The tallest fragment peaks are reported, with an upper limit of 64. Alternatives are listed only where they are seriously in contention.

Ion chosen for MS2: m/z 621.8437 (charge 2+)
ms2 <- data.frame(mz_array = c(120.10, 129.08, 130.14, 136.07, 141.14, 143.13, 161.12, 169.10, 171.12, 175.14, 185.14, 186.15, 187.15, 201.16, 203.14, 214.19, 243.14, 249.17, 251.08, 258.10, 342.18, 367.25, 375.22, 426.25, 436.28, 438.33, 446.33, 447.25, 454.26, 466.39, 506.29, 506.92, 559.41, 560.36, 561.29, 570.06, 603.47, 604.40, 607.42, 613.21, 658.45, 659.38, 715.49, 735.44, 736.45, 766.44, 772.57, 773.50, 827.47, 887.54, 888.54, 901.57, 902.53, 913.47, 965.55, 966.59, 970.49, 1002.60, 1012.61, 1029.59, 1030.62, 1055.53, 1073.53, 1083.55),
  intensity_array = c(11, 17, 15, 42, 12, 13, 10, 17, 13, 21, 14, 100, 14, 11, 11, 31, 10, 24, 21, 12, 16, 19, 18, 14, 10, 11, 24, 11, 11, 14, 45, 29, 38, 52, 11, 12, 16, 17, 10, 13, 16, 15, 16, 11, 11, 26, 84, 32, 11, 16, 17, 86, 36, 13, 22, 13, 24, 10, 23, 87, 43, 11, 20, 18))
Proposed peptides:
* NVQEGGVLASLR	99%
Elemental formula: C52H91N17O18
Calculated mass: 1241.6728 Da
Share of listed intensity explained: 46%
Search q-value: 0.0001
Precursor neutral mass: 1241.673 Da
Residues the ladder does not order: N1-V2, S10-L11
Peak annotations: {"y1": 175.14, "y3": 375.22, "y4": 446.33, "y5": 559.41, "y6": 658.45, "y7": 715.49, "y8": 772.57, "y9": 901.57, "y10": 1029.59, "b2": 214.19, "b3": 342.18, "y10-NH3": 1012.61, "b4-NH3": 454.26, "a2": 186.15, "y8 M+1": 773.50, "y9 M+1": 902.53, "y10 M+1": 1030.62}

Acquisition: Proteolysis: trypsin. MS/MS on Orbitrap Fusion, fragmentation by HCD. Fragment tolerance: 0.5 m/z.